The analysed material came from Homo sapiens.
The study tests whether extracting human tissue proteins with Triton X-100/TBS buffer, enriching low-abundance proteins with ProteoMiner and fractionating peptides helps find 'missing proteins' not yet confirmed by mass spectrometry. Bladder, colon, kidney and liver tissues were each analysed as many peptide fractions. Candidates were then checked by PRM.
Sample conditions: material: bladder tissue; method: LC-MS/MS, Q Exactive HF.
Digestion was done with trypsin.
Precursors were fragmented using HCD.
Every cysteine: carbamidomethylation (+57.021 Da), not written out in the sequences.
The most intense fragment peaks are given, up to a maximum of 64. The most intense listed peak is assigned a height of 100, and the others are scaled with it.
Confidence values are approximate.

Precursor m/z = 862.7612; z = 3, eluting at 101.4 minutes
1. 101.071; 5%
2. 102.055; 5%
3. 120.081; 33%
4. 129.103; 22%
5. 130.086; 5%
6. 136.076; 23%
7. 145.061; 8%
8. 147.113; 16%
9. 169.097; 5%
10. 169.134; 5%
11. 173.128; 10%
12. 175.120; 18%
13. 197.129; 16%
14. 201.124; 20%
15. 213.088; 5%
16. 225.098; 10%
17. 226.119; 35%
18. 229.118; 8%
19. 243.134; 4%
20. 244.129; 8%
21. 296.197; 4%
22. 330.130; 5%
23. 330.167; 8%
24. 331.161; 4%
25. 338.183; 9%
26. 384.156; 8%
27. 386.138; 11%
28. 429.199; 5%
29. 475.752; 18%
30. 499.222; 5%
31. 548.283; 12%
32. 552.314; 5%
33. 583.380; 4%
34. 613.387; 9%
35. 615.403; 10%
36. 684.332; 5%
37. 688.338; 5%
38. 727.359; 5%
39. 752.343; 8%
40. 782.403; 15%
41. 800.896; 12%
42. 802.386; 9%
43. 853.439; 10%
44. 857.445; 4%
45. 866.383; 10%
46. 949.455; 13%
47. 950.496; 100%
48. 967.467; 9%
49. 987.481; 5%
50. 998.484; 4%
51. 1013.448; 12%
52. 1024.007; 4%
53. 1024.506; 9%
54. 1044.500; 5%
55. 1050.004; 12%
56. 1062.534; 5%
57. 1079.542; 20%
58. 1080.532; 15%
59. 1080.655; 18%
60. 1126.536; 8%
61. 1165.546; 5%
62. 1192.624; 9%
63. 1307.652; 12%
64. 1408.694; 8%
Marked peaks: 950.50 (y8), 226.12 (b2-H2O), 136.08 (Y immonium), 1079.54 (y9), 201.12 (int(TV)), 175.12 (y1), 475.75 (y8++), 782.40 (y6), 1307.65 (y11), 853.44 (y7), 173.13 (int(TV-CO)), 1192.62 (y10), 145.06 (b1), 229.12 (int(VE)), 244.13 (b2), 330.17 (int(TVE)), 1408.69 (y12), 102.06 (E immonium), 552.31 (y4), 169.10 (int(PA)), 684.33 (b7-H2O), 331.16 (b3), 243.13 (int(LE))
Possible peptides:
1. [+43.0058]-TVSGNTVEYALTDLEPATEYTLR (confidence 99%)
Modified residues: carbamylation on the N-terminus; Formula: C112H176N28O42; Theoretical neutral mass: 2585.2497 Da; Intensity explained: 49%; Bonds covered: 12 of 22; Organism: Homo sapiens; Measured neutral mass: 2585.262 Da